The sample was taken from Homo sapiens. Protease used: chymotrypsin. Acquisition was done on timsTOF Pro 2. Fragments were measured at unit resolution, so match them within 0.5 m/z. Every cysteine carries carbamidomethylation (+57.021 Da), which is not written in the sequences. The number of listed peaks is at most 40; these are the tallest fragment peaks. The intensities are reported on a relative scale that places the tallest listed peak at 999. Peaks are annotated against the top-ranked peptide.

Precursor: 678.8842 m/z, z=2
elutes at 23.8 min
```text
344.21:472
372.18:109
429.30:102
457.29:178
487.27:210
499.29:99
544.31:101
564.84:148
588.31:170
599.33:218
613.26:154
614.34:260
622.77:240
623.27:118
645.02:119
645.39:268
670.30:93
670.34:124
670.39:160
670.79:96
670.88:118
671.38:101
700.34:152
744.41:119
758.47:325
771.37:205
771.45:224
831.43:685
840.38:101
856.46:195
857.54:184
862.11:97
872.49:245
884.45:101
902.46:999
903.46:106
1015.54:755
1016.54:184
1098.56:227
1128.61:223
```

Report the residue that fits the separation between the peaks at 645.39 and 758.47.
The distance between the peaks is 113.08, which fits the residue mass of leucine or isoleucine (L/I), 113.08.

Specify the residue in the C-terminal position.
Tyrosine (Y)

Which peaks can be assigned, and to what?
y5 645.39
y6 758.47
y7++ 429.30
b3 372.18
b5 599.33
a3 344.21

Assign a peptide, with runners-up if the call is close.
NQEKVLPRLPY
Est. probability: 0.95

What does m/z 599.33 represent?
m/z: 599.33 | Ion: b5 | Description: the first 5 residues (NQEKV), charge 1+

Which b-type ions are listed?
b3 and b5.

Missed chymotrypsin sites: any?
No.